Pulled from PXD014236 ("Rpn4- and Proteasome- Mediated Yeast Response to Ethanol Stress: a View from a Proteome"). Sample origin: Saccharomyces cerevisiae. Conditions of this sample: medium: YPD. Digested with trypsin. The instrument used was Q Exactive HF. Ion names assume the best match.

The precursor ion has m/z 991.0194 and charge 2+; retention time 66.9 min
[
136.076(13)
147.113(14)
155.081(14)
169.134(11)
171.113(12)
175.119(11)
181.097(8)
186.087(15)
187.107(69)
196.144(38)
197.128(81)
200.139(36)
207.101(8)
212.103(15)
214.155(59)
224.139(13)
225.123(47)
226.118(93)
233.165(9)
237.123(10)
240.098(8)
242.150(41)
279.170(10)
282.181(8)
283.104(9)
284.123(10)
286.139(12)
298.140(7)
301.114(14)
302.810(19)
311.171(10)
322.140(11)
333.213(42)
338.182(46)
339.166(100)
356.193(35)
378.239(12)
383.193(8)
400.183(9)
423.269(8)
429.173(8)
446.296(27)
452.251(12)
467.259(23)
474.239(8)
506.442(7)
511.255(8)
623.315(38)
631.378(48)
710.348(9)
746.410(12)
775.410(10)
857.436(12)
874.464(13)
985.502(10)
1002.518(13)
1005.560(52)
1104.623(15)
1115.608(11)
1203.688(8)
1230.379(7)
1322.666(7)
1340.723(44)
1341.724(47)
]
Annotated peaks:
y1	147.11
internal LG	171.11
internal GQ	186.09
internal SV	187.11
a2	214.16
b2-H2O	224.14
b2-NH3	225.12
internal PQ	226.12
b2	242.15
internal LGD	286.14
internal QDG	301.11
y3	333.21
b3-H2O	338.18
b3-NH3	339.17
b3	356.19
internal LGDP	383.19
internal NLGD	400.18
internal QQDG	429.17
y4	446.30
b4-NH3	452.25
internal PQIQ	467.26
b6-H2O	623.32
y6	631.38
internal PQIQQD	710.35
y7	746.41
y8-NH3	857.44
y8	874.46
y9-NH3	985.50
y9	1002.52
y10	1115.61
y12	1340.72
y12 isotope	1341.72
Possible sequences: {"QINLGDPQIQQDGQISVK": 0.99}
Molecular formula: C84H141N25O30 | Theoretical neutral mass: 1980.0276 Da | Mass error: -1.7 ppm | Share of listed intensity explained: 66% | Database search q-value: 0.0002 | Organism: Saccharomyces cerevisiae | Residues the ladder does not order: Q1-I2, L4-D6, P7-Q8, G13-Q14, S16-V17